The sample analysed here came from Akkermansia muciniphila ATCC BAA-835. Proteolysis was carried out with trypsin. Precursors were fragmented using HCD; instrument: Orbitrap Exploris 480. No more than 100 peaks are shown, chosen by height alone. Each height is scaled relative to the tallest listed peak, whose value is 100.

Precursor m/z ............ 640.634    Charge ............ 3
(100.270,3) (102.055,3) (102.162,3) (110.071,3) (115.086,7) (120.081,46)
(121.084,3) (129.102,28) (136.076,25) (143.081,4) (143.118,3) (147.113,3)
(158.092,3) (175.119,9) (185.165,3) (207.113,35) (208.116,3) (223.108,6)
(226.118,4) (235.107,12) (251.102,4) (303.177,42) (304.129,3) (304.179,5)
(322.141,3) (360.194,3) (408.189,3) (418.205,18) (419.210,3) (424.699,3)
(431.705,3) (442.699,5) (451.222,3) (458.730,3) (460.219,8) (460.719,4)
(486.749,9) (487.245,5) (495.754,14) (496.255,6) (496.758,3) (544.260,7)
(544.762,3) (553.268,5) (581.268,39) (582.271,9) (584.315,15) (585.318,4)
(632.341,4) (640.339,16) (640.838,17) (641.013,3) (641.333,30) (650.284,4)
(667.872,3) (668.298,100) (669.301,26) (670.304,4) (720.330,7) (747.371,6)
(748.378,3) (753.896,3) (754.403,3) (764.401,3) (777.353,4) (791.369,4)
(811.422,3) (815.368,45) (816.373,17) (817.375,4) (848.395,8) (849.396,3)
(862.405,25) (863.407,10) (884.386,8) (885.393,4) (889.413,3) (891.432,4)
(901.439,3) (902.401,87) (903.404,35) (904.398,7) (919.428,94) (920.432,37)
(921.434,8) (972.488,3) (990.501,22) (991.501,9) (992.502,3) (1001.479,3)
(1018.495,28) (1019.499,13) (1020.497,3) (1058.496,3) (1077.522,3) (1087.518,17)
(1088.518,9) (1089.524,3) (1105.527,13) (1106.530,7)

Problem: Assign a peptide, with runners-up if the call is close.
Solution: AAGRLDYDGVSFSYDGAR (99%)

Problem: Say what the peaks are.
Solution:
  115.086 a2
  120.081 immonium F
  121.084 immonium F isotope
  136.076 immonium Y
  143.081 b2
  158.092 y1-NH3
  175.119 y1
  207.113 SF-CO internal
  208.116 SF-CO internal isotope
  223.108 SY-CO internal
  235.107 SF internal
  251.102 SY internal
  303.177 y3
  304.129 SFS-H2O internal
  304.179 y3 isotope
  322.141 SFS internal
  408.189 y7++
  418.205 y4
  419.210 y4 isotope
  431.705 b8++
  442.699 y8-H2O++
  460.219 b9++
  460.719 b9++ isotope
  544.260 b11-H2O++
  544.762 b11-H2O++ isotope
  553.268 b11++
  581.268 y5
  582.271 y5 isotope
  584.315 b6
  585.318 b6 isotope
  650.284 y6-H2O
  668.298 y6
  669.301 y6 isotope
  670.304 y6 2nd isotope
  815.368 y7
  816.373 y7 isotope
  817.375 y7 2nd isotope
  862.405 b8
  863.407 b8 isotope
  884.386 y8-H2O
  885.393 y8-H2O isotope
  889.413 y16++
  891.432 a9
  902.401 y8
  903.404 y8 isotope
  919.428 b9
  920.432 b9 isotope
  921.434 b9 2nd isotope
  990.501 a10
  991.501 a10 isotope
  992.502 a10 2nd isotope
  1018.495 b10
  1019.499 b10 isotope
  1020.497 b10 2nd isotope
  1058.496 y10
  1087.518 b11-H2O
  1088.518 b11-H2O isotope
  1089.524 b11-H2O 2nd isotope
  1105.527 b11
  1106.530 b11 isotope

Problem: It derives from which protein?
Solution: ABC transporter related (Amuc_0156, B2ULV6), residues 353 to 370.